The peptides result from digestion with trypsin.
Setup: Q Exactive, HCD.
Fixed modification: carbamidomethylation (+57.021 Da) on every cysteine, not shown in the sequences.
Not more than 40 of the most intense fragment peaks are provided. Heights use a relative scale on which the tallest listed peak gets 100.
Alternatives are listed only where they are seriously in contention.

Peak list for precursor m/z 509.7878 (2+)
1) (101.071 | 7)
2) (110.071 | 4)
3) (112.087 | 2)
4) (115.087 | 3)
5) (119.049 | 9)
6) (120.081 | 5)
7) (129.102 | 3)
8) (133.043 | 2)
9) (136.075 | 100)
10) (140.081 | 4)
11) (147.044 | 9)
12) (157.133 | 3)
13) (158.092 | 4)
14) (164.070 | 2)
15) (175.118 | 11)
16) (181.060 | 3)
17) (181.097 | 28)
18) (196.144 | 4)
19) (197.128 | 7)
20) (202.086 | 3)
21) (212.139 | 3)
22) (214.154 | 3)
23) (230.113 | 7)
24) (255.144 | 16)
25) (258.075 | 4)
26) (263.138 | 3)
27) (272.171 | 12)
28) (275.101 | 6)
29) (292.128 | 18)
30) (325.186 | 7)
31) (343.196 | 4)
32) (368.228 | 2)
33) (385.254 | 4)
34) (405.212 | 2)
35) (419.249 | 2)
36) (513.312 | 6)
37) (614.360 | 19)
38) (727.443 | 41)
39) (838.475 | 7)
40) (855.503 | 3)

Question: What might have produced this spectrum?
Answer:
1. YQLTQLPR, almost certain

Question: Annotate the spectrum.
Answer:
imm. Y 136.075
y6 727.443
y5 614.360
b2 292.128
y2-17 255.144
y2 272.171
y1 175.118
imm. Q 101.071
y7-17 838.475
int. TQ 230.113
int. QLT-18 325.186
y4 513.312
b2-17 275.101
y1-17 158.092
y3 385.254
int. QLT 343.196
y7 855.503
y7-18(2+) 419.249
y3-17 368.228
imm. R-17 112.087
b3 405.212

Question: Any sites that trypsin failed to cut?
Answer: None present.

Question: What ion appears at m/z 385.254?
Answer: The ion y3 accounts for m/z 385.254: the last 3 residues (LPR), charge 1+.

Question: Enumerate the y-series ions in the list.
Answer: y1, y2, y3, y4, y5, y6 and y7.

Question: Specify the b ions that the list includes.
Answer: b2 and b3.